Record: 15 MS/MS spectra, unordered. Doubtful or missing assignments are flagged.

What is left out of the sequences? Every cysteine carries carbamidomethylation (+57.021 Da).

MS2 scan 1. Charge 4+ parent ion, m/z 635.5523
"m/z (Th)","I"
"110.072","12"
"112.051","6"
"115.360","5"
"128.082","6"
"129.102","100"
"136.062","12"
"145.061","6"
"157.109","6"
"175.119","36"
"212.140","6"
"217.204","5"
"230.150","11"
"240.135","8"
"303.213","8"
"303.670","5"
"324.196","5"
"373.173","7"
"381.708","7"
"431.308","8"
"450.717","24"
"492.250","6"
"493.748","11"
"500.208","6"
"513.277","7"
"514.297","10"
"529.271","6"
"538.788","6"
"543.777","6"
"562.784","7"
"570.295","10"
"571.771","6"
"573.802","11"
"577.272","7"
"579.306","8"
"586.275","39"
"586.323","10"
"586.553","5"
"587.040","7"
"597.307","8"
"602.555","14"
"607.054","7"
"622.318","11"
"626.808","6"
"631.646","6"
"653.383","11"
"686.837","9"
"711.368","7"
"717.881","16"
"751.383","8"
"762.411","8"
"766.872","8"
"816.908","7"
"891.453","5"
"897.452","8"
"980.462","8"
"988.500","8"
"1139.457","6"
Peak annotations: -
Proposed peptide: not identified
Precursor neutral mass: 2538.180 Da

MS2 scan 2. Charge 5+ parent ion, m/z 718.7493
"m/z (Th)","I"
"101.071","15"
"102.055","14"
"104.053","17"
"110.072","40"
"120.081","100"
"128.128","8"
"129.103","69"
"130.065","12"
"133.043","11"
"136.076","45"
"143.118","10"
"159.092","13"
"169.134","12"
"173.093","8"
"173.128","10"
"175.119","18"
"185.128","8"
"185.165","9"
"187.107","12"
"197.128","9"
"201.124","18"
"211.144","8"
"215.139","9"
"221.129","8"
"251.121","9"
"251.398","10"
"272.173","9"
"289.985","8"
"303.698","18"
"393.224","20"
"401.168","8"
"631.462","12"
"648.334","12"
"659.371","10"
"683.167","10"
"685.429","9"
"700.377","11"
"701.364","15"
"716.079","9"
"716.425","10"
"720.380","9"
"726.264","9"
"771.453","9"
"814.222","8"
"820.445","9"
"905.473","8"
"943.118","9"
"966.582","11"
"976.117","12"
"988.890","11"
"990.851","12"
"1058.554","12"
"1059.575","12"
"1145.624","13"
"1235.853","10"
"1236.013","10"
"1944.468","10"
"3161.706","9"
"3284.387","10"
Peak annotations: -
Proposed peptide: unassigned
Precursor neutral mass: 3588.710 Da

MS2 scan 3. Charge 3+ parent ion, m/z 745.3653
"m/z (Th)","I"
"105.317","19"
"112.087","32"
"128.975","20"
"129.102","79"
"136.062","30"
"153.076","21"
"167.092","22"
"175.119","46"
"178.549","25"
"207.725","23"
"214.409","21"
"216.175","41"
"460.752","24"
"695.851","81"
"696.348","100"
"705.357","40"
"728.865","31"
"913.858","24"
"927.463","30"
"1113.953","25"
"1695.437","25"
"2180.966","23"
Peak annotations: -
Proposed peptide: no confident match
Precursor neutral mass: 2233.074 Da

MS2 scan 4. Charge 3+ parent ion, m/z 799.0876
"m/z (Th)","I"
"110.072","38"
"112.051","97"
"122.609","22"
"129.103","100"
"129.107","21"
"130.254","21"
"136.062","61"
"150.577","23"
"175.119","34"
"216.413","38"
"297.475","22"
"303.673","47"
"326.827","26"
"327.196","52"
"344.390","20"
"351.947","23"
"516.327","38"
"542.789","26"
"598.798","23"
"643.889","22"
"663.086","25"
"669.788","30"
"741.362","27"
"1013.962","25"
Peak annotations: -
Proposed peptide: no peptide assigned
Precursor neutral mass: 2394.241 Da

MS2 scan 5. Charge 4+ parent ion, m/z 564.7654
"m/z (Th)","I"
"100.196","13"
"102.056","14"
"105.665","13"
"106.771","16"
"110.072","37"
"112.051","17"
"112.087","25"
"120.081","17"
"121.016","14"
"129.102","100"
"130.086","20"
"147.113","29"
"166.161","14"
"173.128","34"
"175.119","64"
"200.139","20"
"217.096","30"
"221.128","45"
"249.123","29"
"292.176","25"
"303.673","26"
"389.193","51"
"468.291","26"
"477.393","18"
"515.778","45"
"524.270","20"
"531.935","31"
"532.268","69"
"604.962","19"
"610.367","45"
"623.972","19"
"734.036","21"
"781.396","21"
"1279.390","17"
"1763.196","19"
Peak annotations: -
Proposed peptide: unassigned
Precursor neutral mass: 2255.032 Da

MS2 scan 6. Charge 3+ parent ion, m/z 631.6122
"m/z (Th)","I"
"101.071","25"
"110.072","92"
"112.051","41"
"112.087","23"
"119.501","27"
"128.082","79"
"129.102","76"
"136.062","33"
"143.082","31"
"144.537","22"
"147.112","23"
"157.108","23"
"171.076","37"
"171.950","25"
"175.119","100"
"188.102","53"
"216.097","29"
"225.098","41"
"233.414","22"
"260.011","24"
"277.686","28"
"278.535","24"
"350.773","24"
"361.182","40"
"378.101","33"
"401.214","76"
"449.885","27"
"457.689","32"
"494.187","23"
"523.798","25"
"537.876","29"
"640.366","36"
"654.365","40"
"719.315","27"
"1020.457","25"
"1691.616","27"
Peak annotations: -
Proposed peptide: unknown
Precursor neutral mass: 1891.815 Da

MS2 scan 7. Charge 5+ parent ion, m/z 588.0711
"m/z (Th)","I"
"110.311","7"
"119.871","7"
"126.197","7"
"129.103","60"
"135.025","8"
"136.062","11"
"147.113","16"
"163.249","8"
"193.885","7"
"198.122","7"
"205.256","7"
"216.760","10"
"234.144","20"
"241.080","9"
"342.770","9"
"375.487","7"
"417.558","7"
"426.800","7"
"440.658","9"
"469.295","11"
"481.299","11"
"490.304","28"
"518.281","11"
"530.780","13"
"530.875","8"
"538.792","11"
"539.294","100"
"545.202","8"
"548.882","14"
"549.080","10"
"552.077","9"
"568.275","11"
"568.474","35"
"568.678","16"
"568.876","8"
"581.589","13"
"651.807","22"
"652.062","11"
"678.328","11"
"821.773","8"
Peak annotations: -
Proposed peptide: none found
Precursor neutral mass: 2935.319 Da

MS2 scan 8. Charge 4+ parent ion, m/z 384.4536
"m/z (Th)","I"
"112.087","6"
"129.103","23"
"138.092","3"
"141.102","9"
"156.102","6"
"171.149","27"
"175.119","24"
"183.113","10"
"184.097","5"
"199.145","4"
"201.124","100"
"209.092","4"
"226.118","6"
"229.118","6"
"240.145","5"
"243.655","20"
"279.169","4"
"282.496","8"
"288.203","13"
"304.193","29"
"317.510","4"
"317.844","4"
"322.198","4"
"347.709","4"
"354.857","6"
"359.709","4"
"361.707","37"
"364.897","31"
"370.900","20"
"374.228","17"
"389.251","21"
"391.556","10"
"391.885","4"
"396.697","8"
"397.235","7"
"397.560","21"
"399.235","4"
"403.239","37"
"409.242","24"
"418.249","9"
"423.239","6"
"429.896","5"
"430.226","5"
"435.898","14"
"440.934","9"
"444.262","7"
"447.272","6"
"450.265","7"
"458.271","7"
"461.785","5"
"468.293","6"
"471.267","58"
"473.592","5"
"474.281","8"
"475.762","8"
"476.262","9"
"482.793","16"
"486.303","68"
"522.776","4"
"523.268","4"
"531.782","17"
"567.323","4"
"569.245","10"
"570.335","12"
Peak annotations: -
Proposed peptide: no reliable match
Precursor neutral mass: 1533.785 Da

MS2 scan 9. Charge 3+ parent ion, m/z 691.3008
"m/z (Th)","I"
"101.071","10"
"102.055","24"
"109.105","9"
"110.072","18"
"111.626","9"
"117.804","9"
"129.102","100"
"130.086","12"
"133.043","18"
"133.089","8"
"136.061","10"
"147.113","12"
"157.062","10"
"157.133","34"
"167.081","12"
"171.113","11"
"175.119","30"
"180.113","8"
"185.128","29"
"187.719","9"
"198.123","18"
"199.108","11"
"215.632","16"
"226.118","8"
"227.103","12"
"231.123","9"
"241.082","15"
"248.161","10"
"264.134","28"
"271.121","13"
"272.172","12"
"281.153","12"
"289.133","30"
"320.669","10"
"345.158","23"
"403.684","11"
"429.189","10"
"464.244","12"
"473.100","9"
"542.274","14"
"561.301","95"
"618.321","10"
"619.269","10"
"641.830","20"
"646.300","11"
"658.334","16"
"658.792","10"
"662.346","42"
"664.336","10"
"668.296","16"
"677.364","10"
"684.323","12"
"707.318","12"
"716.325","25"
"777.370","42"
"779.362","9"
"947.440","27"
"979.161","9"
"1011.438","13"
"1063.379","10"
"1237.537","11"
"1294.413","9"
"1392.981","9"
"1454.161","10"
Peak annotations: -
Proposed peptide: none found
Precursor neutral mass: 2070.881 Da

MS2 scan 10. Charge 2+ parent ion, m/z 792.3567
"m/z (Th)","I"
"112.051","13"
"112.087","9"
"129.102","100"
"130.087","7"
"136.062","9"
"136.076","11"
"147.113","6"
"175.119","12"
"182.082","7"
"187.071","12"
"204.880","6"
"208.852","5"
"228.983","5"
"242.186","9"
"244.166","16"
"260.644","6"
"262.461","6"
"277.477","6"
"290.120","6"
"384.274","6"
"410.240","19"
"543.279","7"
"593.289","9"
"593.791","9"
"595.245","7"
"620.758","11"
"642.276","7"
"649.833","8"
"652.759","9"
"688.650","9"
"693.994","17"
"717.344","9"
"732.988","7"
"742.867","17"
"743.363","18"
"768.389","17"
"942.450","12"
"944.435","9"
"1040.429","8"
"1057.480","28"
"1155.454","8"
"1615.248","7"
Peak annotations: -
Proposed peptide: unassigned
Precursor neutral mass: 1582.699 Da

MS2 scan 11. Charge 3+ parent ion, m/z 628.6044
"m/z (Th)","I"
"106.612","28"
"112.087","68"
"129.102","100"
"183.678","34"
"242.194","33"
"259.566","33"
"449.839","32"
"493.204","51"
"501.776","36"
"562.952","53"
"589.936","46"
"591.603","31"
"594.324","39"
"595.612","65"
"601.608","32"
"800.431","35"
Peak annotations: -
Proposed peptide: no peptide assigned
Precursor neutral mass: 1882.791 Da

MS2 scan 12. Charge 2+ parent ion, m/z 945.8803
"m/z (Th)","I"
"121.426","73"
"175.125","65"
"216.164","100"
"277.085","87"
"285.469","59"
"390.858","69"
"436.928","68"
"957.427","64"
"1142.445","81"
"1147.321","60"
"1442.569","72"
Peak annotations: -
Proposed peptide: unassigned
Precursor neutral mass: 1889.746 Da

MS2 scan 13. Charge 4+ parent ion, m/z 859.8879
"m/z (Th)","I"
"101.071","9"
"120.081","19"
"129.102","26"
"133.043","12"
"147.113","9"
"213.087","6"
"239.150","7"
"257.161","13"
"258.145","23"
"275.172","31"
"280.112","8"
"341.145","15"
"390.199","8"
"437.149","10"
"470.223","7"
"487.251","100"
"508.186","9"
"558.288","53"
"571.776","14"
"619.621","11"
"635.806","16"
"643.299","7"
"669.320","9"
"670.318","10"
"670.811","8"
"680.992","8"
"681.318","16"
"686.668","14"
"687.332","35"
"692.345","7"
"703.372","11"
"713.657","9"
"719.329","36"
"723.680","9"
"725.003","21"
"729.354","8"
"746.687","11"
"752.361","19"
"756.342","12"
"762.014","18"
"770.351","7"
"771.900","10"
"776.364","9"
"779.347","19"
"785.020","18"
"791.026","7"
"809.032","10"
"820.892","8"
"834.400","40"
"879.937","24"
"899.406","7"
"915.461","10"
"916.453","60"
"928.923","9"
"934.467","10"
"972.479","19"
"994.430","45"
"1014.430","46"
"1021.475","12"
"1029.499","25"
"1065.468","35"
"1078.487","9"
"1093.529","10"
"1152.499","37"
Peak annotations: -
Proposed peptide: none found
Precursor neutral mass: 3435.522 Da

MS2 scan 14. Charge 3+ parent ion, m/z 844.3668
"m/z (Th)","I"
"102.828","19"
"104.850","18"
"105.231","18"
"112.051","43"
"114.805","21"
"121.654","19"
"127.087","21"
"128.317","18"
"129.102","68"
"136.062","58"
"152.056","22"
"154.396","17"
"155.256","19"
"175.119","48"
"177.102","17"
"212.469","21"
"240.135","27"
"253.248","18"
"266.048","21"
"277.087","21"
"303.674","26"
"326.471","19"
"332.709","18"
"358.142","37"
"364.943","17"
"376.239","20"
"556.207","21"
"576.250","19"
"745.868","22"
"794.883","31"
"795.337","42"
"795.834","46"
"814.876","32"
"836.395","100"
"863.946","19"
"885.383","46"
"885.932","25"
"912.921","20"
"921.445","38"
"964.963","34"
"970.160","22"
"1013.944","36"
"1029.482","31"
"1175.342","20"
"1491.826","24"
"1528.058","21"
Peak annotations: -
Proposed peptide: not identified
Precursor neutral mass: 2530.079 Da

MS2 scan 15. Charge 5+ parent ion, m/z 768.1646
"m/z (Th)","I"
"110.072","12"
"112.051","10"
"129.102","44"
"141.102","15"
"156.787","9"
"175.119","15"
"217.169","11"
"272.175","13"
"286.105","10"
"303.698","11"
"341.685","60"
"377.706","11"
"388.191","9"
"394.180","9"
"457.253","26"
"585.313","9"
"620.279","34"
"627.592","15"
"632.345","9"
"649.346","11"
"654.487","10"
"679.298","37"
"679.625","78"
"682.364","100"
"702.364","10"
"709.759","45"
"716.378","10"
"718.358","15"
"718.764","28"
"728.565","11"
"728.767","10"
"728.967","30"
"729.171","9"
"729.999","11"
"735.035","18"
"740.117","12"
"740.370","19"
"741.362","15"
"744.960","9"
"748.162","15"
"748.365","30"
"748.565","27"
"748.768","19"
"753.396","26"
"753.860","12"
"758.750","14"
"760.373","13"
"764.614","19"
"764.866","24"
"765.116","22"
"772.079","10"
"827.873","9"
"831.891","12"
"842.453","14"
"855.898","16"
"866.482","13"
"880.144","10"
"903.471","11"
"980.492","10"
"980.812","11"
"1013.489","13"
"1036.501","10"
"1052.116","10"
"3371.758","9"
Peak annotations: -
Proposed peptide: unknown
Precursor neutral mass: 3835.787 Da

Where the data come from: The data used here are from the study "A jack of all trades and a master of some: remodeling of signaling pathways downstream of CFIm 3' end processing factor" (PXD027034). Species of origin: Homo sapiens. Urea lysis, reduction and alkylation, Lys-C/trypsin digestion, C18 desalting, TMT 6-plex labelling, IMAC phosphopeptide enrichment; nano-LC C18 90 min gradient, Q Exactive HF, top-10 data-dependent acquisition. Spectra from Q Exactive HF.